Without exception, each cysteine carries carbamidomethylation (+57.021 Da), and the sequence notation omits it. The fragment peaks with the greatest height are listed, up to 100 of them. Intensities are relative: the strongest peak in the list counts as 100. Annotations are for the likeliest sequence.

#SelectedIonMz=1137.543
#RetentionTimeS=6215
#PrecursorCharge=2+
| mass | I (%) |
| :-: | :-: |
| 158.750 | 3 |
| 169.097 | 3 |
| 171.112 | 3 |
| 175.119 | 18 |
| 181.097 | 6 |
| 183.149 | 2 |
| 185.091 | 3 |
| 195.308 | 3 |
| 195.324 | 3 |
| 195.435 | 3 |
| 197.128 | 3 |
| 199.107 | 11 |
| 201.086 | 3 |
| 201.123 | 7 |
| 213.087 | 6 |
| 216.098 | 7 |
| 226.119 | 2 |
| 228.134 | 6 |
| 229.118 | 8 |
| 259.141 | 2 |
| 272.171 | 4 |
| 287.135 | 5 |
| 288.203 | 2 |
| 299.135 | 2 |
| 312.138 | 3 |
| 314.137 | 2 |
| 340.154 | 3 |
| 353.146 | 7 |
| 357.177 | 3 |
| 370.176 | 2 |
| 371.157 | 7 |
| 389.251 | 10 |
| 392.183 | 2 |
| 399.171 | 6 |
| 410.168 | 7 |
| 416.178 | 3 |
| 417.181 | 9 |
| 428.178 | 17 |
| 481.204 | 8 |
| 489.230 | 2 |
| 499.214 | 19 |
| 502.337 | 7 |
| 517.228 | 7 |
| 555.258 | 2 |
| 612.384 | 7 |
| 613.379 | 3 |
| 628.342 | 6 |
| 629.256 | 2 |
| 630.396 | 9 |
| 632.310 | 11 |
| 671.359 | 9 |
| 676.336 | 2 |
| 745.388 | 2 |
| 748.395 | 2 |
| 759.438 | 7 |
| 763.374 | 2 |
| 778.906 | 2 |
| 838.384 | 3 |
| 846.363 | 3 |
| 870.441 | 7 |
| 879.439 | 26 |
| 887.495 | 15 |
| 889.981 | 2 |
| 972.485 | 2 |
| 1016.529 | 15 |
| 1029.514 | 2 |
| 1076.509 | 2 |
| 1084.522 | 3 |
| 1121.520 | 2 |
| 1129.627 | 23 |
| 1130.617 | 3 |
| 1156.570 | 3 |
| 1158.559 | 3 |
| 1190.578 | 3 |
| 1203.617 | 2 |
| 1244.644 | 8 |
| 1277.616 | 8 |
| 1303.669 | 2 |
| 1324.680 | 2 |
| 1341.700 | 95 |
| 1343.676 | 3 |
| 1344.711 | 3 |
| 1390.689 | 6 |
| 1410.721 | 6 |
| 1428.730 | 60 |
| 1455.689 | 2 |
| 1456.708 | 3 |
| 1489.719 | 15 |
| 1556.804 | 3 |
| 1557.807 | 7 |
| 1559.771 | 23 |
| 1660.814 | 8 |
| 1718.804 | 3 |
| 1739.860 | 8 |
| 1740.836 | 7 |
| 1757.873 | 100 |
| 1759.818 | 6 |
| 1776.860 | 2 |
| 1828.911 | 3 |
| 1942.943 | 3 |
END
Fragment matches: 169.097 (int. AP) | 171.112 (int. PT-28) | 175.119 (y1) | 181.097 (int. PT-18) | 185.091 (int. SP) | 199.107 (int. PT) | 201.123 (int. DL-28) | 213.087 (b2-18) | 216.098 (int. TGG) | 226.119 (int. GAP) | 229.118 (int. DL) | 287.135 (int. TGGA) | 288.203 (y2) | 314.137 (b3-18) | 371.157 (b4-18) | 389.251 (y3) | 417.181 (int. PTMS) | 428.178 (b5-18) | 489.230 (a6) | 499.214 (b6-18) | 502.337 (y4) | 517.228 (b6) | 612.384 (y5-18) | 629.256 (int. PTMSPD) | 630.396 (y5) | 671.359 (y11^2) | 759.438 (y6) | 846.363 (b9) | 870.441 (y15-18^2) | 879.439 (y15^2) | 887.495 (y7) | 1016.529 (y8) | 1129.627 (y9) | 1244.644 (y10) | 1324.680 (y11-17) | 1341.700 (y11) | 1410.721 (y12-18) | 1428.730 (y12) | 1559.771 (y13) | 1660.814 (y14) | 1739.860 (y15-18) | 1740.836 (y15-17) | 1757.873 (y15) | 1828.911 (y16) | 1942.943 (y18)
Hits:
* ETTGGAPTMSPDLEQEQLTIR, probability 90%
Modifications: none
Molecular formula: C94H156N26O37S
Calculated monoisotopic mass: 2273.0845 Da
Intensity explained: 75%
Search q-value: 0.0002
Taxon: Mus musculus
Measured neutral mass: 2273.071 Da

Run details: The sample was obtained from Mus musculus. Conditions of this sample: genotype: wild type. Protease used: trypsin. MS/MS on Q Exactive Plus, fragmentation by HCD.